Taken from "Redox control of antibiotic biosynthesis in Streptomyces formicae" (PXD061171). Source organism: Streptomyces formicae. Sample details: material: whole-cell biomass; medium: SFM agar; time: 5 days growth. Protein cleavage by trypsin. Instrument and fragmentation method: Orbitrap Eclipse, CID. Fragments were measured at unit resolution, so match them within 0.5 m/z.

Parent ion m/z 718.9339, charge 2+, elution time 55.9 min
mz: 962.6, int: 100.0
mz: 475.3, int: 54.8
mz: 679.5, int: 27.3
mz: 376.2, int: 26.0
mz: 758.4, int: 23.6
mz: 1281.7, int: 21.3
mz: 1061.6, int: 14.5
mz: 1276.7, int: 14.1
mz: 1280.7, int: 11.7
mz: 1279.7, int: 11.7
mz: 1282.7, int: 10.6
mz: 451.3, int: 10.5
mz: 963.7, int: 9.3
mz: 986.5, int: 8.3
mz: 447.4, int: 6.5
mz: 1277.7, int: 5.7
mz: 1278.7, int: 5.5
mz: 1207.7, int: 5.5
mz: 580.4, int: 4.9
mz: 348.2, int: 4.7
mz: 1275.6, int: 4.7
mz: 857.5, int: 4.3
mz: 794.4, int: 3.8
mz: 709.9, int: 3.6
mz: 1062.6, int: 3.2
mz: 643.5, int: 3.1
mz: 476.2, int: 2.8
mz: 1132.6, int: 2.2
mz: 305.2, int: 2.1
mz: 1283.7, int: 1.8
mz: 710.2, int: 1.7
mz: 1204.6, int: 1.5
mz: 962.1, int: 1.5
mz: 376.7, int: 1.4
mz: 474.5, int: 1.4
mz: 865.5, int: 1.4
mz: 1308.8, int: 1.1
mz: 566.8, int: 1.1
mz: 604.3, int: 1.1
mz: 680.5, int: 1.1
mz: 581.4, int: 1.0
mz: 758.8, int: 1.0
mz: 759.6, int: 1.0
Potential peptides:
  (+304.21)-AVPADVEK(+304.21) (confidence 0.99)
Formula: C52[13C]14H111N11[15N]4O19
Calculated monoisotopic mass: 1435.8532 Da
Share of listed intensity explained: 74%
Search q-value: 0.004
Matched peaks:
mz: 962.6, int: 100.0 (y6)
mz: 475.3, int: 54.8 (b2)
mz: 679.5, int: 27.3 (y3)
mz: 376.2, int: 26.0 (b1)
mz: 758.4, int: 23.6 (b5)
mz: 1281.7, int: 21.3 (n/a)
mz: 1061.6, int: 14.5 (y7)
mz: 1276.7, int: 14.1 (n/a)
mz: 1280.7, int: 11.7 (n/a)
mz: 1279.7, int: 11.7 (n/a)
mz: 1282.7, int: 10.6 (n/a)
mz: 451.3, int: 10.5 (y1)
mz: 963.7, int: 9.3 (y6 iso1)
mz: 986.5, int: 8.3 (b7)
mz: 447.4, int: 6.5 (a2)
mz: 1277.7, int: 5.7 (n/a)
mz: 1278.7, int: 5.5 (n/a)
mz: 1207.7, int: 5.5 (n/a)
mz: 580.4, int: 4.9 (y2)
mz: 348.2, int: 4.7 (a1)
mz: 1275.6, int: 4.7 (n/a)
mz: 857.5, int: 4.3 (b6)
mz: 794.4, int: 3.8 (y4)
mz: 709.9, int: 3.6 (parent-H2O^2)
mz: 1062.6, int: 3.2 (y7 iso1)
mz: 643.5, int: 3.1 (b4)
mz: 476.2, int: 2.8 (b2 iso1)
mz: 1132.6, int: 2.2 (n/a)
mz: 305.2, int: 2.1 (n/a)
mz: 1283.7, int: 1.8 (n/a)
mz: 710.2, int: 1.7 (n/a)
mz: 1204.6, int: 1.5 (n/a)
mz: 962.1, int: 1.5 (n/a)
mz: 376.7, int: 1.4 (n/a)
mz: 474.5, int: 1.4 (n/a)
mz: 865.5, int: 1.4 (n/a)
mz: 1308.8, int: 1.1 (n/a)
mz: 566.8, int: 1.1 (n/a)
mz: 604.3, int: 1.1 (n/a)
mz: 680.5, int: 1.1 (y3 iso1)
mz: 581.4, int: 1.0 (y2 iso1)
mz: 758.8, int: 1.0 (n/a)
mz: 759.6, int: 1.0 (n/a)